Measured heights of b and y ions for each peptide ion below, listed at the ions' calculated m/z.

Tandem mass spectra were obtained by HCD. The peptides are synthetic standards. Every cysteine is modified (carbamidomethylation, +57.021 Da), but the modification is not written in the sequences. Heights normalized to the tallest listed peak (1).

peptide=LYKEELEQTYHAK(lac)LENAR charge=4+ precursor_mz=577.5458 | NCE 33
175.119   0.24 y1
246.156   0.07 y2
277.155   0.11 b2
332.171   0.03 b5++
360.199   0.21 y3
388.713   0.02 b6++
401.725   0.03 y6++
405.250   0.03 b3
437.243   0.04 y7++
489.242   0.34 y4
505.773   0.60 y8++
534.292   0.07 b4
587.304   0.23 y9++
602.326   0.44 y5
637.828   0.39 y10++
663.335   0.30 b5
677.676   0.37 y16+++
701.857   0.23 y11++
717.849   0.02 b11++
732.031   0.13 y17+++
753.367   0.03 b12++
766.379   0.31 y12++
776.419   0.16 b6
802.442   0.56 y6
822.921   0.19 y13++
853.425   0.02 b13++
873.479   1.00 y7
887.442   0.20 y14++
905.461   0.05 b7
951.963   0.38 y15++
1010.538   0.48 y8
1016.011   0.02 y16++
1173.601   0.22 y9
1274.649   0.10 y10
1402.707   0.03 y11
1531.750   0.02 y12

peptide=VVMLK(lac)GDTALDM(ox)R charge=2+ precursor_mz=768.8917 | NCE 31
175.119   0.81 y1
199.144   0.87 b2
322.154   0.47 y2
330.185   0.78 b3
408.220   0.04 b7++
437.181   0.12 y3
443.269   0.16 b4
494.263   0.12 b9++
547.761   0.20 y9++
550.265   0.06 y4
604.303   0.09 y10++
621.302   0.09 y5
643.385   0.02 b5
669.823   0.05 y11++
719.357   0.04 y12++
722.350   0.24 y6
815.433   0.08 b7
837.377   0.18 y7
894.399   1.00 y8
1094.515   0.59 y9
1207.599   0.12 y10
1338.639   0.01 y11

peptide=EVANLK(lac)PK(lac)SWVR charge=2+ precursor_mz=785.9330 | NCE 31
175.119   0.22 y1
229.118   0.12 b2
274.187   0.03 y2
300.155   0.04 b3
414.198   0.07 b4
422.737   0.04 y6++
460.267   0.05 y3
522.795   0.05 y7++
527.282   0.08 b5
547.299   0.03 y4
727.398   0.02 b6
747.415   0.02 y5
844.468   1.00 y6
1024.567   0.01 b8
1044.584   0.27 y7
1157.668   0.06 y8
1271.711   0.04 y9
1297.679   0.01 b10
1342.748   0.04 y10

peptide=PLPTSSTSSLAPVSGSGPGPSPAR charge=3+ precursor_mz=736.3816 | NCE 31
172.108   0.03 y3++
175.119   0.20 y1
211.144   0.18 b2
264.150   0.11 y5++
341.188   0.31 y7++
343.209   0.20 y3
369.698   0.11 y8++
409.245   0.06 b4
413.214   0.02 y9++
430.241   0.02 y4
441.725   0.02 y10++
485.241   0.15 y11++
496.277   0.04 b5
527.294   0.21 y5
534.775   0.01 y12++
583.302   0.68 y13++
583.309   0.68 b6
584.315   0.27 y6
618.820   0.06 y14++
681.368   0.79 y7
684.356   0.03 b7
738.389   0.41 y8
771.388   0.05 b8
825.421   0.25 y9
856.434   0.01 y19++
858.420   0.25 b9
882.443   0.63 y10
950.474   0.05 y21++
969.475   1.00 y11
971.504   0.14 b10
999.000   0.03 y22++
1042.542   0.44 b11
1068.543   0.08 y12
1165.596   0.82 y13
1236.633   0.08 y14
1238.663   0.01 b13

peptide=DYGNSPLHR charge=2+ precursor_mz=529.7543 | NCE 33
175.119   0.23 y1
261.661   0.06 y4++
279.098   0.21 b2
305.177   0.05 y5++
312.178   0.14 y2
336.119   0.08 b3
362.198   0.03 y6++
390.709   0.11 y7++
425.262   0.05 y3
450.162   0.03 b4
472.241   0.07 y8++
522.315   0.58 y4
537.194   0.04 b5
609.347   0.35 y5
634.247   0.01 b6
723.390   0.22 y6
747.331   0.01 b7
780.411   1.00 y7
884.390   0.01 b8
943.474   0.01 y8